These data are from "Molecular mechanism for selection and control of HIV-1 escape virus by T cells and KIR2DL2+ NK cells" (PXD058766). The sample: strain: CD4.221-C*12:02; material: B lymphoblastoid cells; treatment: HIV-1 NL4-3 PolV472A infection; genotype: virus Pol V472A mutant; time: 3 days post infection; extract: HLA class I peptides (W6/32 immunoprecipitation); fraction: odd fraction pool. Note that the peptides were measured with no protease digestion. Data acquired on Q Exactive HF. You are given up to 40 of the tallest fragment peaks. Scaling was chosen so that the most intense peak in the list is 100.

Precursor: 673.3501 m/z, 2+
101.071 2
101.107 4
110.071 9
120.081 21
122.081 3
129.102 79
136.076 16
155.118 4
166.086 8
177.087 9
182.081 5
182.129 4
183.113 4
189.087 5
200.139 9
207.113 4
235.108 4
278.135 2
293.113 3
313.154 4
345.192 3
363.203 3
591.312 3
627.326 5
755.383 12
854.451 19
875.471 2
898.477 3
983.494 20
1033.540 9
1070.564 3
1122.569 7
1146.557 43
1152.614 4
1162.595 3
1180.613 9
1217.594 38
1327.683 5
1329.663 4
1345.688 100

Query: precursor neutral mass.
It comes to 1344.686 Da, via (m/z − 1.00728) × 2.

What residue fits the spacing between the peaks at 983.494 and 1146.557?
The step is 163.063; tyrosine (Y) has residue mass 163.063 and matches it.

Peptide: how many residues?
The peptide is 11 residues long.

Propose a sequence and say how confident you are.
KAYEVQRASFF
Assignment confidence: very strong, 99%

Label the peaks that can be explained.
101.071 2 imm. Q
101.107 4 a1
110.071 9 n/a
120.081 21 imm. F
122.081 3 n/a
129.102 79 n/a
136.076 16 imm. Y
155.118 4 n/a
166.086 8 y1
177.087 9 n/a
182.081 5 n/a
182.129 4 b2-18
183.113 4 b2-17
189.087 5 n/a
200.139 9 b2
207.113 4 internal AY-28
235.108 4 internal AY
278.135 2 n/a
293.113 3 internal YE
313.154 4 y2
345.192 3 b3-18
363.203 3 b3
591.312 3 b5
627.326 5 y5
755.383 12 y6
854.451 19 y7
875.471 2 b7
898.477 3 n/a
983.494 20 y8
1033.540 9 b9
1070.564 3 n/a
1122.569 7 n/a
1146.557 43 y9
1152.614 4 a10
1162.595 3 b10-18
1180.613 9 b10
1217.594 38 y10
1327.683 5 n/a
1329.663 4 n/a
1345.688 100 precursor